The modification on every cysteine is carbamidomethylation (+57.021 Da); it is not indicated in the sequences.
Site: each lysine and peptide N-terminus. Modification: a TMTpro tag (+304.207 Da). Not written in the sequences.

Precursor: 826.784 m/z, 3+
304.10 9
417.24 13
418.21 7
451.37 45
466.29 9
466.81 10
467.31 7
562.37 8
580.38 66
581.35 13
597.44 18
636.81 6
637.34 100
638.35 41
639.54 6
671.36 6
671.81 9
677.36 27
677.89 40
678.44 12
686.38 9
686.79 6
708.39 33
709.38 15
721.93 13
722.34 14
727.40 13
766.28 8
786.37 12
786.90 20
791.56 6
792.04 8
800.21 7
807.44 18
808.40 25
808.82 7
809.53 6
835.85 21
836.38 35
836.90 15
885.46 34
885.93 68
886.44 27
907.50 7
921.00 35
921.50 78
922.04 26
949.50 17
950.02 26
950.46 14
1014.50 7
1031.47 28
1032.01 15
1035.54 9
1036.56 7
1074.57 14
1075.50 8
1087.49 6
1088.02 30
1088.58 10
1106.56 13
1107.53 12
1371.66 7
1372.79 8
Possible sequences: {"ILVVDDDPTVAEVVAGYLER picked at isotope +1": "doubtful"}
Ion assignments:
637.34 y5
921.50 b15^2
885.93 b14^2
580.38 y4
638.35 y5 13C
836.38 b13^2
708.39 y6
1088.02 b18^2
1031.47 b17^2
677.36 b10-18^2
950.02 b16^2
808.40 y15-18^2
786.90 b12^2
807.44 y7
709.38 y6 13C
722.34 b11^2
1074.57 b7
1106.56 y10
581.35 y4 13C
417.24 y3
686.38 b10^2
1035.54 y9
304.10 y2
1075.50 b7 13C
562.37 y4-18
1036.56 y9 13C
1371.66 b10

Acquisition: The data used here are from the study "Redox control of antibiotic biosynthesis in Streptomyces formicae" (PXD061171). The sample is from Streptomyces formicae. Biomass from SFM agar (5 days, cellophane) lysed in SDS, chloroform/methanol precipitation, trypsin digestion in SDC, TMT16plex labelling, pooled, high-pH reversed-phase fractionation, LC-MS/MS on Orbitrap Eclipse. Protease: trypsin. How were the spectra acquired? On Orbitrap Eclipse, using CID. Fragments were measured at unit resolution, so match them within 0.5 m/z.